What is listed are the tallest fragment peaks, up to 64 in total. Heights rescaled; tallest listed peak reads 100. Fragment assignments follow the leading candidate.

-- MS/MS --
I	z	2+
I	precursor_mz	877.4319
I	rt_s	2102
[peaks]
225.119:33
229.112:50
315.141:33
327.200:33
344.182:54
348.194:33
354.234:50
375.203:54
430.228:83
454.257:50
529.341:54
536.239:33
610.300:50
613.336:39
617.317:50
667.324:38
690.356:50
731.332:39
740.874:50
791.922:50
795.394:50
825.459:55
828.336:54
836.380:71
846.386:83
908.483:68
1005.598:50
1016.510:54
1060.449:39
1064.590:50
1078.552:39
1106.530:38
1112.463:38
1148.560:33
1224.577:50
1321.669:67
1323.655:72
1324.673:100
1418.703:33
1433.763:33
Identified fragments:
795.394 → y7
908.483 → y8
1064.590 → y10
430.228 → b5
846.386 → b9
1324.673 → b13
Interpretation: AGLGMMEGVLEHVPSAR
Estimated confidence: very likely
Elemental formula: C74H124N22O23S2 | Precursor mass error: -9.0 ppm | Explained intensity: 22% | Backbone bonds with an ion: 5 of 16 | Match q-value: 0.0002 | Protein match: Uracil phosphoribosyltransferase (upp, A6TCB0) | Protein positions: 79-95 | Organism: Klebsiella pneumoniae | Neutral mass: 1752.849 Da | Order not fixed by the main ion series: A1-M5, M6-E7, G8-V9, E11-V13, P14-R17

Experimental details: The sample derives from Klebsiella pneumoniae subsp. pneumoniae KP5-1. The peptides result from digestion with trypsin. Run on TripleTOF 5600.